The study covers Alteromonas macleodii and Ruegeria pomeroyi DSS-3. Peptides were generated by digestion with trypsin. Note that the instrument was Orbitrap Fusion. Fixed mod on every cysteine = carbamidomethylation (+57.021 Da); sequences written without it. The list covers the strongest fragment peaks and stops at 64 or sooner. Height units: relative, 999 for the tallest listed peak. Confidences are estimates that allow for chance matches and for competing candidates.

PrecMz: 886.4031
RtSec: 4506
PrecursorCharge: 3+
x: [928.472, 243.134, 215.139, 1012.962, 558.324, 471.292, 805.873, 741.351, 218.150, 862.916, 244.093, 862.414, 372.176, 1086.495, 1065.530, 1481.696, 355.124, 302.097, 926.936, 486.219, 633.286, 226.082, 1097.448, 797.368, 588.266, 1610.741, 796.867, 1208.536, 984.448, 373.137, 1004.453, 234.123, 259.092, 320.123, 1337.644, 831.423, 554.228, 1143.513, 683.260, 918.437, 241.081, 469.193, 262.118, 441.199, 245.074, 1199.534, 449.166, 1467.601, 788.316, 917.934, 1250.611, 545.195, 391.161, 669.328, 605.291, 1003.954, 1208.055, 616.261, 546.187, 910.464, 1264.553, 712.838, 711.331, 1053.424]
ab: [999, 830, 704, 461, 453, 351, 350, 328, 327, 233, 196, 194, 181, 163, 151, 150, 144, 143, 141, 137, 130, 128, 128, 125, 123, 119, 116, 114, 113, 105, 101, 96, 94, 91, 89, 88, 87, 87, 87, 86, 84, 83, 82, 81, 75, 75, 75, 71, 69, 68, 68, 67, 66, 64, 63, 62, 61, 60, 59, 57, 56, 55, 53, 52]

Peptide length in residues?
Residue count: 26.

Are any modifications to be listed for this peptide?
No.

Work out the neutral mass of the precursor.
Taking the proton mass 1.00728 off the m/z and then multiplying by 3 gives 2656.187 Da.

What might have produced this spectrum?
1. LEENFGDEIEGSSGQHPGTDSPGVAK - 99%

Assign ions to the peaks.
a2 at 215.139 | y2 at 218.150 | internal EN-H2O at 226.082 | internal NF-CO at 234.123 | internal EE-H2O at 241.081 | b2 at 243.134 | internal EN at 244.093 | internal DE at 245.074 | internal EE at 259.092 | internal NF at 262.118 | internal GDE at 302.097 | internal FGD at 320.123 | internal EEN-H2O at 355.124 | b3 at 372.176 | internal EEN at 373.137 | internal ENF at 391.161 | internal FGDE at 449.166 | b4-NH3 at 469.193 | y5 at 471.292 | b4 at 486.219 | y6 at 558.324 | a5 at 605.291 | b5-NH3 at 616.261 | b5 at 633.286 | y14++ at 669.328 | y15++ at 712.838 | y16++ at 741.351 | b7-NH3 at 788.316 | y17-H2O++ at 796.867 | y17-H2O++ iso1 at 797.368 | y17++ at 805.873 | y9 at 831.423 | y18++ at 862.414 | y18++ iso1 at 862.916 | y10-H2O at 910.464 | y19-H2O++ at 917.934 | y19-H2O++ iso1 at 918.437 | y19++ at 926.936 | y10 at 928.472 | y20++ at 984.448 | y21-H2O++ at 1003.954 | y21-NH3++ at 1004.453 | y21++ at 1012.962 | y11 at 1065.530 | y22++ at 1086.495 | y23++ at 1143.513 | y24-NH3++ at 1199.534 | y13 at 1250.611 | y14 at 1337.644 | y16 at 1481.696 | y17 at 1610.741

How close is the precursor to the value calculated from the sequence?
Theoretical m/z = 886.4036, thus error = -0.5 ppm.

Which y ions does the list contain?
y2, y5, y6, y9, y10, y11, y13, y14, y15, y16, y17, y18, y19, y20, y21, y22 and y23.

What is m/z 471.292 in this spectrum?
m/z: 471.292 | Ion: y5 | Description: the last 5 residues (PGVAK), charge 1+